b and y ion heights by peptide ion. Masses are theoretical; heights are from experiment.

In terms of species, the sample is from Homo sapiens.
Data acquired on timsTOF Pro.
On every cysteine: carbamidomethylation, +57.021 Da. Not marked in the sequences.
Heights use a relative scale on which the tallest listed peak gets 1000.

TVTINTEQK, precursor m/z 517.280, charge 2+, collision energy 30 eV
```
275.171   225 (y2)
302.171   80 (b3)
404.214   307 (y3)
505.262   459 (y4)
619.305   494 (y5)
630.346   137 (b6)
732.389   437 (y6)
833.436   1000 (y7)
932.505   111 (y8)
```

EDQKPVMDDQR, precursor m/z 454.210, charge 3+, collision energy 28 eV
```
303.178   621 (y2)
418.204   989 (y3)
430.700   542 (y7 2+)
494.748   568 (y8 2+)
501.230   216 (b4)
533.231   731 (y4)
616.290   305 (y10 2+)
664.272   1000 (y5)
697.352   516 (b6)
763.340   216 (y6)
860.393   511 (y7)
```

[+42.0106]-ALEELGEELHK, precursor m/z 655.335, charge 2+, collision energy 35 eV
```
485.224   1000 (b4)
598.308   792 (b5)
655.330   248 (b6)
655.341   980 (y5)
712.362   346 (y6)
825.446   703 (y7)
1083.532   871 (y9)
```

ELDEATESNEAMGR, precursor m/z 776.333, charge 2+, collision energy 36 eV
```
358.161   602 (b3)
434.218   425 (y4)
558.241   991 (b5)
659.288   726 (b6)
677.304   717 (y6)
764.336   814 (y7)
788.331   628 (b7)
875.363   1000 (b8)
893.378   398 (y8)
994.426   832 (y9)
1065.463   549 (y10)
1118.448   637 (b10)
1194.505   646 (y11)
1309.532   212 (y12)
1320.526   584 (b12)
```

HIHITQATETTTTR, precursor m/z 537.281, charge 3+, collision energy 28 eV
```
251.150   415 (b2)
301.674   604 (b5 2+)
388.209   519 (b3)
451.746   604 (b8 2+)
478.262   807 (y4)
501.293   523 (b4)
566.791   594 (b10 2+)
579.310   646 (y5)
602.341   415 (b5)
617.315   368 (b11 2+)
708.352   1000 (y6)
730.399   453 (b6)
801.437   533 (b7)
809.400   387 (y7)
880.437   788 (y8)
902.484   236 (b8)
1008.496   523 (y9)
```

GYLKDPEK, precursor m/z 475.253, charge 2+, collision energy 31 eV
```
334.176   347 (b3)
373.208   1000 (y3)
488.235   771 (y4)
577.298   461 (b5)
616.330   594 (y5)
674.351   41 (b6)
729.414   283 (y6)
803.393   329 (b7)
```